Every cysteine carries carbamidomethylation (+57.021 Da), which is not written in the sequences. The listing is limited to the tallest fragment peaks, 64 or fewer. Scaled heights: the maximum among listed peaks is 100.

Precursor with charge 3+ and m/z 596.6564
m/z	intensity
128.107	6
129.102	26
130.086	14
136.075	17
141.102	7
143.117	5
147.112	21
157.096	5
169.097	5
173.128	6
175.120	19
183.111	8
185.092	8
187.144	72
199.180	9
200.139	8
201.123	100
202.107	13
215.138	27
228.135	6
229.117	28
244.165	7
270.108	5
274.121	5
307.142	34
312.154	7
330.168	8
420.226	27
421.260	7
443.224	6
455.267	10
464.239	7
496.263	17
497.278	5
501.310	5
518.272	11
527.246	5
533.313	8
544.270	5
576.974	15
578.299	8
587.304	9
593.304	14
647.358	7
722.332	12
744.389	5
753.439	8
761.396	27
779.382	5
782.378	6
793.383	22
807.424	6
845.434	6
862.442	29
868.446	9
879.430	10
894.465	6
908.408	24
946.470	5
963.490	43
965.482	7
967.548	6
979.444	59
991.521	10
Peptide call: none found

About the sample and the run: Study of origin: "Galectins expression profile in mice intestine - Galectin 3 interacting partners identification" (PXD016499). The sample was obtained from Mus musculus. The sample: strain: C57BL/6; material: jejunum enterocytes. For digestion, trypsin was used. The fragments were produced by HCD.